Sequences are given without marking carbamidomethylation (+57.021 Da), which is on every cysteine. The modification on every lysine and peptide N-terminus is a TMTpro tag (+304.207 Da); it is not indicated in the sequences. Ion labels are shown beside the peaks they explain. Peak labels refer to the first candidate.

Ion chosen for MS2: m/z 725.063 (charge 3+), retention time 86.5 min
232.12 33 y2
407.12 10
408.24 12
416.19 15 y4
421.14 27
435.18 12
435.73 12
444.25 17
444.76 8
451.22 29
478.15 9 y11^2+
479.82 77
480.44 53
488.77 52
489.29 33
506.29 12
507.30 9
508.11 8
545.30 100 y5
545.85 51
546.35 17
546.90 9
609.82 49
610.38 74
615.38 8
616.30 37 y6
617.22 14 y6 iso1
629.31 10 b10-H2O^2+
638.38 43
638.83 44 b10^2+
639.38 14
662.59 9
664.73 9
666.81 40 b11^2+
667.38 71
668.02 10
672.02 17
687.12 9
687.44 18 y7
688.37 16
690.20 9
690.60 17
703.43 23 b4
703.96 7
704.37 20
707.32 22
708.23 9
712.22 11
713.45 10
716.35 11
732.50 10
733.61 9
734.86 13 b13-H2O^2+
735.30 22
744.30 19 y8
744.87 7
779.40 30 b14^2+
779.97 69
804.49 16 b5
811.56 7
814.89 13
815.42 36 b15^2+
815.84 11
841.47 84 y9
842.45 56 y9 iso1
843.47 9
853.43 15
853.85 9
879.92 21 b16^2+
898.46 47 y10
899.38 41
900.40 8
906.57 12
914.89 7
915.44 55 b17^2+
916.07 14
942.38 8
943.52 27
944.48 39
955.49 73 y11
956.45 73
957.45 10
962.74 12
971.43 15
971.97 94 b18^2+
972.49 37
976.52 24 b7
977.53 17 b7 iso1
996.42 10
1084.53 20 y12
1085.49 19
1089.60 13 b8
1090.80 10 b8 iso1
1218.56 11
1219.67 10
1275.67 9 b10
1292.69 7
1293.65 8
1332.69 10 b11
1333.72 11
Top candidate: ADLVTTALEGGPGAAEALGR
Probability: 99%
Formula: C87[13C]7H158N24[15N]2O32 | Theoretical neutral mass: 2172.1711 Da | Explained intensity: 40% | Bonds covered: 14 of 19 | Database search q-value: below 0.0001 | From protein: Putative DNA-binding protein (KY5_7737, A0A291QMU8) | Protein's organism: Streptomyces formicae

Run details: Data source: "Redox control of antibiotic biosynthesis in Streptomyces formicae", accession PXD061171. The analysed material came from Streptomyces formicae. Protease: trypsin. Instrument = Orbitrap Eclipse; fragmentation = CID. Fragment masses are of low resolution, good to about 0.5 m/z.